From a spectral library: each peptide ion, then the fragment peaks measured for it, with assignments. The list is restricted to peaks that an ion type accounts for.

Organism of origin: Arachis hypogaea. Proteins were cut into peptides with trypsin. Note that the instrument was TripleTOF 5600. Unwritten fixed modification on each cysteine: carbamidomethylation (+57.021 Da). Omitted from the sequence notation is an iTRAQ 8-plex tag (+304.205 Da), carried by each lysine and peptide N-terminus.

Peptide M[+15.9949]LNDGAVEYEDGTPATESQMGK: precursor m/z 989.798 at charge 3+
136.074 18 <immonium Y> | 270.144 14 <TPA internal> | 451.321 11 <y_1+>
452.246 28 <b_1+> | 508.334 39 <y_2+> | 565.343 17 <b_2+>
626.823 11 <y_9++> | 639.378 21 <y_3+> | 787.422 11 <b_5-CH4SO+>
851.422 28 <b_5+> | 854.463 35 <y_5+> | 922.446 64 <b_6+>
1021.522 24 <b_7+> | 1234.620 21 <y_9-H2O+> | 1252.656 100 <y_9+>
1442.702 14 <b_10+>
Match confidence: 99%